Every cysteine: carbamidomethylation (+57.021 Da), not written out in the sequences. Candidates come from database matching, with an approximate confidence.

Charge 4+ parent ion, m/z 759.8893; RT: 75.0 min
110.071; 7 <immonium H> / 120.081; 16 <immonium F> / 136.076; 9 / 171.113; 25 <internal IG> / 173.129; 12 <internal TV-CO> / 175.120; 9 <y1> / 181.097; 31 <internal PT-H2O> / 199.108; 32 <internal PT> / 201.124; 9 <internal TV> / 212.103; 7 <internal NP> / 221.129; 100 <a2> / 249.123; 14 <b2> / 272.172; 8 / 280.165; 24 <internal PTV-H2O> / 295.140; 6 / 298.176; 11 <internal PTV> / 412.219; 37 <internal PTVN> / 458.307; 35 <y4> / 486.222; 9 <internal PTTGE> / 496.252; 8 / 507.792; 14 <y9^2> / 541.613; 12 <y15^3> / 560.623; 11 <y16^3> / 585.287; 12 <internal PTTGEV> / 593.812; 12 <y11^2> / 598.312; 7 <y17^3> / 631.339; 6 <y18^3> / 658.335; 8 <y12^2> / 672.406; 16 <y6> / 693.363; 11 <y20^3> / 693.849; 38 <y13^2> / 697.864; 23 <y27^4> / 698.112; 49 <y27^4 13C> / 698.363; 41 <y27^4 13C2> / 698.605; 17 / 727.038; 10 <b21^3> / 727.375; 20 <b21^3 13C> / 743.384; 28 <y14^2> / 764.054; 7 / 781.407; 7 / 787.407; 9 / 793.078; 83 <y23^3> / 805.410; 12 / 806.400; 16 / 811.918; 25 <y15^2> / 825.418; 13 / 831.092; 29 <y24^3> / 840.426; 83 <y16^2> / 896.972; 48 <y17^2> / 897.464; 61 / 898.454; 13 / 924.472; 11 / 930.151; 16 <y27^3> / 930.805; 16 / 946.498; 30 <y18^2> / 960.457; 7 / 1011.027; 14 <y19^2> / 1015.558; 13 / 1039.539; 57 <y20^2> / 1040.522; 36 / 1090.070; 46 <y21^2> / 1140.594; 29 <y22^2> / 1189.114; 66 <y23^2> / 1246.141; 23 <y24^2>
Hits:
#1 TFPTVNPTTGEVIGHVAEGDRADVDLAVR, probability 0.99
Modifications: none
Formula: C131H210N38O45
Precursor error: -1.0 ppm
Protein: Aldehyde dehydrogenase X, mitochondrial (Aldh1b1, Q66HF8)
Position in protein: 55-83
Species: Rattus norvegicus

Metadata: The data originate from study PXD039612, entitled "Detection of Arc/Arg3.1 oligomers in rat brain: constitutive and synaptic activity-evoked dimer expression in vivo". Derived from Rattus norvegicus. The proteins underwent trypsin digestion. Tandem mass spectra were obtained on Orbitrap Exploris 480 by means of HCD fragmentation.